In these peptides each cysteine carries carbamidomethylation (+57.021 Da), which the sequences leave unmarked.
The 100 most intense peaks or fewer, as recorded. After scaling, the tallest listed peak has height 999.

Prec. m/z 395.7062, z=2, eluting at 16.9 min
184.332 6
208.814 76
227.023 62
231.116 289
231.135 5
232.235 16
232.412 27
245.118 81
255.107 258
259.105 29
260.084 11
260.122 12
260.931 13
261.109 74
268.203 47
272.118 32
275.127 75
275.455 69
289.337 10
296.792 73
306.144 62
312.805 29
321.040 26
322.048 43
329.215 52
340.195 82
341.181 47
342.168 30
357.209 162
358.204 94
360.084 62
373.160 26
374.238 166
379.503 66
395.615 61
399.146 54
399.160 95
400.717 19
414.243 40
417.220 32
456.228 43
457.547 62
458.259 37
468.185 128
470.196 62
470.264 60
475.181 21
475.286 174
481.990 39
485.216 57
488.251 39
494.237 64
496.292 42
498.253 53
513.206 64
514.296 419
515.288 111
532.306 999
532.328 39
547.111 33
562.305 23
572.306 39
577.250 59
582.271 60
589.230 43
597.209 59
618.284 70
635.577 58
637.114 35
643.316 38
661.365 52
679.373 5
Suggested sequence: [-17.0265]-QFVQSAK
Assignment confidence: about even
Competing matches: n/a
Interpreted peaks:
ion	m/z
a2	231.116
b2	259.105
y6^2	340.195
y5-18	514.296
y5-17	515.288
y5	532.306
y6-18	661.365
y6	679.373

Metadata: The sample analysed here came from Bos taurus. The study compares the proteome of bovine embryos developed in vivo (recovered from superovulated, inseminated donors) with embryos produced in vitro, to assess the maternal contribution to early development. Pools of 4 grade-1 embryos at five stages (4-6 cell, 8-12 cell, morula, compact morula, blastocyst) were analysed by label-free quantitative nanoLC-MS/MS, with 3-4 pools per origin and stage. Sample conditions: material: pool of 4 embryos; time: 8-12 cell stage. Proteins were proteolysed with trypsin. The instrument used was timsTOF.